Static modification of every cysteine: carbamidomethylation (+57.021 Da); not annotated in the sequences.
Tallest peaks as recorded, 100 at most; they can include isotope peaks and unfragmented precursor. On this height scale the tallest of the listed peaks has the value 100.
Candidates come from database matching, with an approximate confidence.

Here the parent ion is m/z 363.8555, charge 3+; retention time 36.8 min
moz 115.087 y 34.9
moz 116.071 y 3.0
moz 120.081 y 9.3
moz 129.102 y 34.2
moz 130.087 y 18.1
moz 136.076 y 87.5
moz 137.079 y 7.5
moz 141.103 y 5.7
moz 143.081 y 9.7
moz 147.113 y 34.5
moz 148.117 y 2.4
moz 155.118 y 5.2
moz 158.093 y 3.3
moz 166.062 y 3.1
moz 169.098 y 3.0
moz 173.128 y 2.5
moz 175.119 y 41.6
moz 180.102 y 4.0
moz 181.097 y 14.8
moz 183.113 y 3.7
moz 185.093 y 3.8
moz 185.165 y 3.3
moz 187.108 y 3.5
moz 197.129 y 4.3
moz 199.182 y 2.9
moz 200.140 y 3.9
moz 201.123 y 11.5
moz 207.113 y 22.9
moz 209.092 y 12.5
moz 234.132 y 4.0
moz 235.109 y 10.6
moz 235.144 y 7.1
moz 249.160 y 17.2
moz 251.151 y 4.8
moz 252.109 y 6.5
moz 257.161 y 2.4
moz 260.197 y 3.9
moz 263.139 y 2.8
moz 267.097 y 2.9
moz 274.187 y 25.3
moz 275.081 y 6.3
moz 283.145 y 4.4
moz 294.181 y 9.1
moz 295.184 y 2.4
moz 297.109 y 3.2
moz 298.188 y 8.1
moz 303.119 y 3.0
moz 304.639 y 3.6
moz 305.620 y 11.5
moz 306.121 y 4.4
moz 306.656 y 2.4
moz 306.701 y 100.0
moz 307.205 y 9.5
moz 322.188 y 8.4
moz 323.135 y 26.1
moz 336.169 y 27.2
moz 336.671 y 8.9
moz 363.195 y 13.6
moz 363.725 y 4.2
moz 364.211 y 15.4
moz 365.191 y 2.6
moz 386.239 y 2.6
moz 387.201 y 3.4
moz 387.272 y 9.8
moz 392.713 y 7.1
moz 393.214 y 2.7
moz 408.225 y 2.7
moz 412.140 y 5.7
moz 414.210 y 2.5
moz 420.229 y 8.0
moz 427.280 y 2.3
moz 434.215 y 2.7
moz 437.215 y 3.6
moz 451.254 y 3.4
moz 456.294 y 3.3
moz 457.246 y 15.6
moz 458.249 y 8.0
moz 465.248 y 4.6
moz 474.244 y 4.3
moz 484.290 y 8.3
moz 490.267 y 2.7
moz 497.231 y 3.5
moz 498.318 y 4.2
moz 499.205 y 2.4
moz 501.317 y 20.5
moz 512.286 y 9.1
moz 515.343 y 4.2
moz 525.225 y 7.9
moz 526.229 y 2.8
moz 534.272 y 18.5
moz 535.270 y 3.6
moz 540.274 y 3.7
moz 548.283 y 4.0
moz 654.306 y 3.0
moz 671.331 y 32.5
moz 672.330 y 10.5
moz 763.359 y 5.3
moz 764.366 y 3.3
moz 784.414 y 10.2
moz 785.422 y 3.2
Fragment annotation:
147.113: y1+
260.197: y2+
420.229: y3+
534.272: y4+
671.331: y5+
336.169: y5++
784.414: y6+
392.713: y6++
474.244: y7++
143.081: b2+
129.102: y1-H2O+
130.087: y1-NH3+
654.306: y5-NH3+
115.087: a2+
412.140: int. HNC
525.225: int. IHNC
136.076: imm. Y
137.079: imm. Y isotope
148.117: y1+ isotope
336.671: y5++ isotope
393.214: y6++ isotope
526.229: int. IHNC isotope
535.270: y4+ isotope
672.330: y5+ isotope
785.422: y6+ isotope
First choice: AAYIHNCLK
Estimated confidence: secure, 99%
PTMs: only the fixed ones
Calculated monoisotopic mass: 1088.5437 Da
Error: +0.9 ppm
Bonds covered: 7 of 8
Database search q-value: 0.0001
Protein's organism: Bombyx mori
Order not shown by the fragments: none

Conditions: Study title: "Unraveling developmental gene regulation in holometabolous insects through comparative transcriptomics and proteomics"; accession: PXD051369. This one is from Bombyx mori. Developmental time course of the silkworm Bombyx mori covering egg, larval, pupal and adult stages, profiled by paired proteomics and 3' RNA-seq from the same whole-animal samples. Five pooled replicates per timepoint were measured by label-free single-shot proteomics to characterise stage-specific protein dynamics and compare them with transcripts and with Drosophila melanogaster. Recorded for this sample: material: whole animal; time: egg, freshly laid (white); stage: egg. For digestion, trypsin was used. Spectra were recorded on Orbitrap Exploris 480 using HCD fragmentation.